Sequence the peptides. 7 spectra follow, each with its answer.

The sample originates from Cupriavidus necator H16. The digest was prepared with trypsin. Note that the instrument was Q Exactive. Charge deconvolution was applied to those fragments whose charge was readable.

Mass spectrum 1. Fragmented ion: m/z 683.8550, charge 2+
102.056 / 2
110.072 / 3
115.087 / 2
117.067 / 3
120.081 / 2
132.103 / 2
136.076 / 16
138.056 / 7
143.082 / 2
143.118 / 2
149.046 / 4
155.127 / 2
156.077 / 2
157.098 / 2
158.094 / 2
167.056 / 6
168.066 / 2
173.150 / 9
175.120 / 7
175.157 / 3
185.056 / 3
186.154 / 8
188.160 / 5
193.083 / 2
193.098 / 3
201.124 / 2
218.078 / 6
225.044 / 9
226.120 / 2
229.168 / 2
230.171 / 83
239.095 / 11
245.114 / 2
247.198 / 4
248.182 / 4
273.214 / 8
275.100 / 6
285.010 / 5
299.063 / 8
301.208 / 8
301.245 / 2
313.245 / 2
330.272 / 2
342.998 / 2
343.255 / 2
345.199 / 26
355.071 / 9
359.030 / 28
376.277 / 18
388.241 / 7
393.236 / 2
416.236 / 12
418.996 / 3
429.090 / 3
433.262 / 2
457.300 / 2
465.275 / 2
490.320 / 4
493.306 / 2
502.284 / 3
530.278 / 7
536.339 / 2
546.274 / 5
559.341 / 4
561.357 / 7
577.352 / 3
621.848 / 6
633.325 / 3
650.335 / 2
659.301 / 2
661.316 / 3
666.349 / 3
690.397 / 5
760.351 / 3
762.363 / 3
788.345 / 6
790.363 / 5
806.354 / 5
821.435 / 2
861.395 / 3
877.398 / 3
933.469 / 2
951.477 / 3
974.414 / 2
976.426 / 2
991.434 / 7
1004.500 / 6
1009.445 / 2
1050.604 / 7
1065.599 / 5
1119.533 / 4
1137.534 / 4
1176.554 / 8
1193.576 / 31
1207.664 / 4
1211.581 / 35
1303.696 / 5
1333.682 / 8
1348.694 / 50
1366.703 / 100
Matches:
1) (tmt)-DANM(ox)EANK(tmt) - 99%
Precursor error: -0.7 ppm
Cleavages seen: 7 of 7
From protein: Malic enzyme (NADP) (maeB, Q0KCX7)
Peaks accounted for:
- E immonium, 102.06
- intact tag, 230.17
- b1, 345.20
- y1, 376.28
- a2, 388.24
- b2, 416.24
- y2, 490.32
- a3, 502.28
- b3, 530.28
- y3, 561.36
- b4-H2O, 659.30
- y4, 690.40
- b5-H2O, 788.35
- b5, 806.35
- b6, 877.40
- y6-H2O, 933.47
- y6, 951.48
- b7-NH3, 974.41
- b7, 991.43
- y7-H2O, 1004.50
- precursor, 1366.70

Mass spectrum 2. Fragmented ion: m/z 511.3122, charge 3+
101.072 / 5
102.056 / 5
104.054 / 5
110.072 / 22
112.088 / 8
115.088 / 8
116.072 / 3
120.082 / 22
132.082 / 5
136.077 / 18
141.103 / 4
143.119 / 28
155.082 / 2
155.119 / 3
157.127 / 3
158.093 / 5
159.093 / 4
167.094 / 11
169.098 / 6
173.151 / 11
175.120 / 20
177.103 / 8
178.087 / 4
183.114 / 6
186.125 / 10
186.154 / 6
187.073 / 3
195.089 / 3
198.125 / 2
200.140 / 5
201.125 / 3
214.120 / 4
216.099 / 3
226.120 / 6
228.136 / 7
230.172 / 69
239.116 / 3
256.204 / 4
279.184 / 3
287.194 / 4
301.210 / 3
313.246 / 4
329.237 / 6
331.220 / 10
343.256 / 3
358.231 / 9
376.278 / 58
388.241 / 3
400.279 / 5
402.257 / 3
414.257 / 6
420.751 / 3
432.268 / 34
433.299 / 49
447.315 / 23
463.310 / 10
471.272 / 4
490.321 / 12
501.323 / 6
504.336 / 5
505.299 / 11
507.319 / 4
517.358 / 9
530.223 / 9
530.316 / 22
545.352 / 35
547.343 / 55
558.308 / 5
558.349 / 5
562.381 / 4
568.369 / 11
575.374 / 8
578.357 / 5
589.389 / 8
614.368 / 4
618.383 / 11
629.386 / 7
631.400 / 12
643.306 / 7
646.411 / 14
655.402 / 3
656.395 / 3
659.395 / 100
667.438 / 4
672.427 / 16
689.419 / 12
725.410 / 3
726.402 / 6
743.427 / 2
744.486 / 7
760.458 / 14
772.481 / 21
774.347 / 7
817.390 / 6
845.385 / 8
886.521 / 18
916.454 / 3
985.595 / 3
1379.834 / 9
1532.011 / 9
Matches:
1) (tmt)-TTLNINVNGK(tmt) - 99%
Precursor error: +0.8 ppm
Cleavages seen: 9 of 9
From protein: (2Fe-2S)-binding protein (coxS2, Q0KDS3)
Peaks accounted for:
- internal-NV-CO, 186.13
- internal-LN-CO, 200.14
- internal-NV, 214.12
- internal-LN, 228.14
- intact tag, 230.17
- b1, 331.22
- y1, 376.28
- b2-H2O, 414.26
- b2, 432.27
- y2, 433.30
- a3, 517.36
- y3-NH3, 530.32
- b3, 545.35
- y3, 547.34
- y4-NH3, 629.39
- a4, 631.40
- y4, 646.41
- b4, 659.40
- y5-NH3, 743.43
- a5, 744.49
- y5, 760.46
- b5, 772.48
- b6, 886.52
- b7, 985.60

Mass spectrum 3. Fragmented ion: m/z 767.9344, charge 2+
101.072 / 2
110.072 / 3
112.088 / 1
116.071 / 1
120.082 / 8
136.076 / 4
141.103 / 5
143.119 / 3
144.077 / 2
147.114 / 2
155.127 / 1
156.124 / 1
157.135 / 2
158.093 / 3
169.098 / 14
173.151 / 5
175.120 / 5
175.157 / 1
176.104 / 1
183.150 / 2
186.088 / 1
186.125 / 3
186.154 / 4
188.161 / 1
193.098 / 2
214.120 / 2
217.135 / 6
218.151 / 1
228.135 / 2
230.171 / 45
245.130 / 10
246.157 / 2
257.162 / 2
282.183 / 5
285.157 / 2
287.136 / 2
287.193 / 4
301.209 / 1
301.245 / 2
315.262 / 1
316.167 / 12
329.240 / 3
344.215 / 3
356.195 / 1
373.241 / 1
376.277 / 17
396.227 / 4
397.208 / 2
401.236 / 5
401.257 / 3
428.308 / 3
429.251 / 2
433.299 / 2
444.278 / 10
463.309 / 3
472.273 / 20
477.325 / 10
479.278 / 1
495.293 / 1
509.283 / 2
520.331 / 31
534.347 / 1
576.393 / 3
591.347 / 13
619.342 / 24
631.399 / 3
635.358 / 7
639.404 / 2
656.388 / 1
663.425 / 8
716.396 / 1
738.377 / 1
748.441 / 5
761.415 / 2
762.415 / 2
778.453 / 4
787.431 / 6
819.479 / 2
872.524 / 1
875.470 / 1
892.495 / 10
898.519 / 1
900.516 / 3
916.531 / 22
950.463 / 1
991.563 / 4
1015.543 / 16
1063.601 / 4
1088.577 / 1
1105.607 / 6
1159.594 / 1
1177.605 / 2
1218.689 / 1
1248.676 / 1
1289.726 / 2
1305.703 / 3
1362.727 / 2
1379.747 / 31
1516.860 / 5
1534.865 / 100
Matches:
1) (tmt)-GGGAFPALDGSK(tmt) - 99%
Precursor error: -0.9 ppm
Cleavages seen: 11 of 11
From protein: Cytochrome c oxidase subunit 2 (ctaC, Q0KES8)
Peaks accounted for:
- F immonium, 120.08
- internal-GGA, 186.09
- intact tag, 230.17
- internal-PAL, 282.18
- b1, 287.19
- internal-AFP, 316.17
- b2, 344.22
- a3, 373.24
- y1, 376.28
- internal-PALD, 397.21
- b3, 401.24
- internal-FPAL, 429.25
- a4, 444.28
- y2, 463.31
- b4, 472.27
- y3, 520.33
- a5, 591.35
- b5, 619.34
- y4, 635.36
- b6, 716.40
- y5, 748.44
- b7, 787.43
- y6, 819.48
- a8, 872.52
- y7-H2O, 898.52
- b8, 900.52
- y7, 916.53
- b9, 1015.54
- y8, 1063.60
- b11, 1159.59
- y11, 1248.68
- precursor, 1534.87

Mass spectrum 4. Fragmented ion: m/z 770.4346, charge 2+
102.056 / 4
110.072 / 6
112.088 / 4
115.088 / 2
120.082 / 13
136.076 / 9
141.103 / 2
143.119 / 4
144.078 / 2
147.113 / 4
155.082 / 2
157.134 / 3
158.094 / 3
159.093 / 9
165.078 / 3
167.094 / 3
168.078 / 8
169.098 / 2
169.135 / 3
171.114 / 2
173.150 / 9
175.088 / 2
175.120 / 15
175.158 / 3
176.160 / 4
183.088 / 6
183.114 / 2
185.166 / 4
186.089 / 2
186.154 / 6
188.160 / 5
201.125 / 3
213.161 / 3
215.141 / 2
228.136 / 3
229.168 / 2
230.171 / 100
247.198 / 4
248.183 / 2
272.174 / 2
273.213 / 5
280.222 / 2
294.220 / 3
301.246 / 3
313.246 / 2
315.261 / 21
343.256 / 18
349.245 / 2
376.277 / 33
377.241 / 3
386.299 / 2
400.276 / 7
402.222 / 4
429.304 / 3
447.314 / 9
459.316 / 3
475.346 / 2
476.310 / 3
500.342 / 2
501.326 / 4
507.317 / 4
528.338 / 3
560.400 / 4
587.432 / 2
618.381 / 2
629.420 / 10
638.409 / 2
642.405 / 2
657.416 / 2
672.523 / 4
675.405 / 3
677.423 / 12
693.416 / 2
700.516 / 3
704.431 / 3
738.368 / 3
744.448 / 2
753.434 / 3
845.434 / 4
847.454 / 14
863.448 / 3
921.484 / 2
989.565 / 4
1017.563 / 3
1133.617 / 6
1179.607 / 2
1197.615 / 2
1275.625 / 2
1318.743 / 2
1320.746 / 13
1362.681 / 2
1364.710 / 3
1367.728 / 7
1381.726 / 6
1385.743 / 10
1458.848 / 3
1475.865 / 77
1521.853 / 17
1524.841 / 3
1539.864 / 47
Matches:
1) (tmt)-IGQGFDGLM(ox)K(tmt) - 99%
Precursor error: +0.9 ppm
Cleavages seen: 6 of 9
From protein: Cytochrome c5 family protein (H16_A3614, Q0K5Q0)
Peaks accounted for:
- F immonium, 120.08
- intact tag, 230.17
- a1, 315.26
- b1, 343.26
- y1, 376.28
- b2, 400.28
- y2-CH4SO, 459.32
- a3, 500.34
- b3, 528.34
- y4-CH4SO, 629.42
- y4-H2O, 675.41
- y4, 693.42
- y5-CH4SO, 744.45
- b6, 847.45
- a8, 989.57
- b8, 1017.56
- y9-CH4SO, 1133.62
- y9-H2O, 1179.61
- y9, 1197.62
- precursor, 1539.86

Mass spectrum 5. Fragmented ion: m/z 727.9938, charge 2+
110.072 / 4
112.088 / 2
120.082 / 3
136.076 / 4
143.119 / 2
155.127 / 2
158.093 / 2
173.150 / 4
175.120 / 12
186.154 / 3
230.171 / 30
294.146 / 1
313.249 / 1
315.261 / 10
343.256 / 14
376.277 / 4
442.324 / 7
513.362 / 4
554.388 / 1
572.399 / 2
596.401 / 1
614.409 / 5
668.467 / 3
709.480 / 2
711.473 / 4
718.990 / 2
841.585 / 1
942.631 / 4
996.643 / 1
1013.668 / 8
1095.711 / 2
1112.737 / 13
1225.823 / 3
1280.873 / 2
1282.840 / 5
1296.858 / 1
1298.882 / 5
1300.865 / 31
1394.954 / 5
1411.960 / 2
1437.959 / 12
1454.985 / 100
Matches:
1) (tmt)-IVATIPVK(tmt)R - 99%
Precursor error: -1.4 ppm
Cleavages seen: 5 of 8
From protein: Acetoacetyl-CoA reductase (phaB, P14697)
Peaks accounted for:
- R-NH3 immonium, 112.09
- y1-NH3, 158.09
- y1, 175.12
- intact tag, 230.17
- a1, 315.26
- b1, 343.26
- b2, 442.32
- b3, 513.36
- internal-PVK(tmt), 554.39
- b4-H2O, 596.40
- b4, 614.41
- b5-H2O, 709.48
- y4-NH3, 711.47
- precursor-H2O(2+), 718.99
- y5, 841.59
- y6, 942.63
- y7-NH3, 996.64
- y7, 1013.67
- y8-NH3, 1095.71
- y8, 1112.74
- b8, 1280.87
- precursor, 1454.99

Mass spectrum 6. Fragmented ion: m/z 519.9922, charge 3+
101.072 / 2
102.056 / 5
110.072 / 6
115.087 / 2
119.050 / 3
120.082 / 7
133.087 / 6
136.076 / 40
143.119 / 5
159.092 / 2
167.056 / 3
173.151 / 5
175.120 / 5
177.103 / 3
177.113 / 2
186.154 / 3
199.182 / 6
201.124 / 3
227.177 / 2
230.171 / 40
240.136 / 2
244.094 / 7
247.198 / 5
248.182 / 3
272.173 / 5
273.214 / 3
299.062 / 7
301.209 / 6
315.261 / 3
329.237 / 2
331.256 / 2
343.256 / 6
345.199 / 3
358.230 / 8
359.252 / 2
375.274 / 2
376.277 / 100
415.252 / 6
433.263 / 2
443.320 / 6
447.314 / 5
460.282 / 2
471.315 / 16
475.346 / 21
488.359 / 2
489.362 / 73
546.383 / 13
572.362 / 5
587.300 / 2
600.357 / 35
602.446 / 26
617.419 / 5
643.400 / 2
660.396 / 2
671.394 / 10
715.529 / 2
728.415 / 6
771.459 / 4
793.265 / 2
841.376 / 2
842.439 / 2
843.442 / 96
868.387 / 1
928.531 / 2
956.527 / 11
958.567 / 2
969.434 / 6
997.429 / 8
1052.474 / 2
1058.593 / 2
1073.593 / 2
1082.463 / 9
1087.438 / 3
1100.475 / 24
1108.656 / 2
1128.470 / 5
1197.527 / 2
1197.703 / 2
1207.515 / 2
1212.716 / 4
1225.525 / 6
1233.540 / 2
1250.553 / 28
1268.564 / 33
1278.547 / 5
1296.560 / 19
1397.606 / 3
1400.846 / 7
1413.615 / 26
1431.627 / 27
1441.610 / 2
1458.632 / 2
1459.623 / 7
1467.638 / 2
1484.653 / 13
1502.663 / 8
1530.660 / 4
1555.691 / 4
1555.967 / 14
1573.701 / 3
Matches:
1) (tmt)-AGIEAGDIILK(tmt) - 99%
Precursor error: +0.3 ppm
Cleavages seen: 10 of 10
From protein: Probable periplasmic serine endoprotease DegP-like (H16_A2560, Q0K8M8)
Peaks accounted for:
- E immonium, 102.06
- internal-II-CO, 199.18
- internal-II, 227.18
- intact tag, 230.17
- internal-AGD, 244.09
- a1, 273.21
- b1, 301.21
- b2, 358.23
- y1-NH3, 359.25
- y1, 376.28
- a3, 443.32
- b3, 471.32
- y2, 489.36
- a4, 572.36
- b4, 600.36
- y3, 602.45
- a5, 643.40
- b5, 671.39
- y4, 715.53
- b6, 728.42
- b7, 843.44
- a8, 928.53
- b8, 956.53

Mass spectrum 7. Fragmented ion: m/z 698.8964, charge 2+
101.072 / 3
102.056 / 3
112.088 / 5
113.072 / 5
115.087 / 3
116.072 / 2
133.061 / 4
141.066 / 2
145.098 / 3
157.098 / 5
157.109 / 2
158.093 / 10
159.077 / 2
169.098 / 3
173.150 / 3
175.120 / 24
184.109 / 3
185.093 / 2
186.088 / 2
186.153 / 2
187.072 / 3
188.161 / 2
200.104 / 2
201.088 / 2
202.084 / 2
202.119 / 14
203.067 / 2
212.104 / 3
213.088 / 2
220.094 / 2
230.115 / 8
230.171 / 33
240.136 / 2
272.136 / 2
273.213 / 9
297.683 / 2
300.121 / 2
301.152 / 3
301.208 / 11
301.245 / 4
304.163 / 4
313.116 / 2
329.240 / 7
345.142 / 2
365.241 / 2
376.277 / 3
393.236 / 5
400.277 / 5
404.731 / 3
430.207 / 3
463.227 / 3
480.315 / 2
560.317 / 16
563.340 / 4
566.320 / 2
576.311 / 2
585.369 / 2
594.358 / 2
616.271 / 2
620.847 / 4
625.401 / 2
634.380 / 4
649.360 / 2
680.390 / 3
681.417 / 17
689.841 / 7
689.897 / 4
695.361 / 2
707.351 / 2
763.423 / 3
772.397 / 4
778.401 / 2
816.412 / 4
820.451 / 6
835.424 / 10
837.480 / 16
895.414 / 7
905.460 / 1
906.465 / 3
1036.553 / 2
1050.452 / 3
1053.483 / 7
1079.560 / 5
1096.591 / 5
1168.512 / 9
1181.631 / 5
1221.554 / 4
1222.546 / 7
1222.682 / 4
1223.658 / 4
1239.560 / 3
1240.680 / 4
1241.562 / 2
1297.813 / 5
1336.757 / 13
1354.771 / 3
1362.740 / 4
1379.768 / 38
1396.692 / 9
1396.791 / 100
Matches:
1) (tmt)-APARPDLSANR - 90%
Precursor error: -0.2 ppm
Cleavages seen: 4 of 10
From protein: Phosphogluconate dehydratase (edd2, Q0JY25)
Peaks accounted for:
- R-NH3 immonium, 112.09
- y1-H2O, 157.11
- y1-NH3, 158.09
- y1, 175.12
- intact tag, 230.17
- y2-NH3, 272.14
- a1, 273.21
- b1, 301.21
- y4-NH3, 430.21
- y5, 560.32
- b4, 625.40
- precursor-H2O(2+), 689.90
- y7, 772.40
- b6-NH3, 820.45
- b6, 837.48
- y10-NH3, 1079.56
- y10, 1096.59
- b10, 1222.68
- precursor, 1396.79